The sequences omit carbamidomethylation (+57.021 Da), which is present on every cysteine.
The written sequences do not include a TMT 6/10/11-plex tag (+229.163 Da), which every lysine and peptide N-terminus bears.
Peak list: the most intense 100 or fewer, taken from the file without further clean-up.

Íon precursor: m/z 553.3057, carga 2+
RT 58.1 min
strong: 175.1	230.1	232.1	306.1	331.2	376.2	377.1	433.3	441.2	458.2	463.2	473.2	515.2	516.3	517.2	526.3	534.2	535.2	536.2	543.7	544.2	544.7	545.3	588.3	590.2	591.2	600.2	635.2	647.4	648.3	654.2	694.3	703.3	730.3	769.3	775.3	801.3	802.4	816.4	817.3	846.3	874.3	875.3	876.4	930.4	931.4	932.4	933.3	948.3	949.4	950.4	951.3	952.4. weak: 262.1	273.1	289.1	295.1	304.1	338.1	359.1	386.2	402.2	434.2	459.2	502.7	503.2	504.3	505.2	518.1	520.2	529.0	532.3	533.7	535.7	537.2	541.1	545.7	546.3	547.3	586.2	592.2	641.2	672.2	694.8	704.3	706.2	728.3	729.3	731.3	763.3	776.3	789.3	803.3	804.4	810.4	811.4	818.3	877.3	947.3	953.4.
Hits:
#1 M[Oxidation]GRGGIGGR (confidence 95%)
PTMs: oxidation on M1; Intensity explained: 24%; Bond coverage: 8 of 8; Measured neutral mass: 1104.597 Da
Fragment annotation: 931.4 b8 | 544.7 p-H2O++ | 932.4 b8 13C | 175.1 y1 | 516.3 y6 | 647.4 b4 | 590.2 b3 | 874.3 b7 | 817.3 b6 | 230.1 y5++ | 648.3 b4 13C | 232.1 y2 | 729.3 y8 | 402.2 y4 | 289.1 y3 | 672.2 y7 | 818.3 b6 13C

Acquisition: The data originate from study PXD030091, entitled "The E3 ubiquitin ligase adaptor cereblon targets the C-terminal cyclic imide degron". Species in the dataset: Homo sapiens and Bos taurus. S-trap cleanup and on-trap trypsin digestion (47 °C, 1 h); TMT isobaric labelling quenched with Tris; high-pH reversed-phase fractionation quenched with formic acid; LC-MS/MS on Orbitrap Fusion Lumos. The sample: strain: MM.1S; material: cells. The peptides result from digestion with trypsin. Instrument and fragmentation method: Orbitrap Fusion Lumos, CID. Fragment masses are of low resolution, good to about 0.5 m/z.